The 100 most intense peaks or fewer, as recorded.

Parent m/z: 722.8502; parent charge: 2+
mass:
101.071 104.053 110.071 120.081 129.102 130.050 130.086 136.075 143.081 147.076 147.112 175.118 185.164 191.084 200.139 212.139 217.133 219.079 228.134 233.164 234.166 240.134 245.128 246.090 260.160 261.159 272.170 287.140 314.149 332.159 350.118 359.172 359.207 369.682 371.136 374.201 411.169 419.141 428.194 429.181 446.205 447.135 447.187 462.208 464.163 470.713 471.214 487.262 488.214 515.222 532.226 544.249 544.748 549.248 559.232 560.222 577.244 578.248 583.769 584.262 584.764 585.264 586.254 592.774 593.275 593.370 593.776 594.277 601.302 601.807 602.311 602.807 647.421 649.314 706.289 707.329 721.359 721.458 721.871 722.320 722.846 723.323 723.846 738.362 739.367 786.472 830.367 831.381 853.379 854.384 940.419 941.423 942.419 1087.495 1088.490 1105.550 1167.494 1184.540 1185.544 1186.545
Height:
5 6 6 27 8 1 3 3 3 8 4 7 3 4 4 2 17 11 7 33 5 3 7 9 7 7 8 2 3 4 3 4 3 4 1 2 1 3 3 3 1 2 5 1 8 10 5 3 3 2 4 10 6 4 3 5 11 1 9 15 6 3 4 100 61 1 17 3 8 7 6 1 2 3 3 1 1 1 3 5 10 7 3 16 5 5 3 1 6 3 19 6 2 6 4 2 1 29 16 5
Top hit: FIPFSDHNQSPR
Probability: 0.99
Chemical formula: C65H93N19O19; Mass error: -2.5 ppm; Species: Homo sapiens; Precursor neutral mass: 1443.686 Da
Annotation:
  101.071 immonium Q
  110.071 immonium H
  120.081 immonium F
  175.118 y1
  217.133 int. PF-CO
  233.164 a2
  234.166 a2 isotope
  245.128 int. PF
  261.159 b2
  272.170 y2
  314.149 int. PFS-H2O
  332.159 int. PFS
  359.207 y3
  369.682 y6++
  447.187 int. PFSD
  470.713 y8++
  471.214 y8++ isotope
  487.262 y4
  544.249 y9++
  544.748 y9++ isotope
  583.769 y10-H2O++
  584.262 y10-NH3++
  584.764 y10-NH3++ isotope
  585.264 y10-NH3++ 2nd isotope
  592.774 y10++
  593.275 y10++ isotope
  593.776 y10++ 2nd isotope
  594.277 y10++ 3rd isotope
  601.302 y5
  602.311 y5 isotope
  649.314 y11++
  722.846 prec++
  738.362 y6
  739.367 y6 isotope
  853.379 y7
  854.384 y7 isotope
  940.419 y8
  941.423 y8 isotope
  942.419 y8 2nd isotope
  1087.495 y9
  1088.490 y9 isotope
  1184.540 y10
  1185.544 y10 isotope
  1186.545 y10 2nd isotope

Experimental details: Taxon: Homo sapiens. Sample details: strain: K562; treatment: none (nuclear proteome); extract: nuclear extract, FASP digest; method: label-free, SAX fractionation; fraction: SAX pH 11. The method of fragmentation was HCD.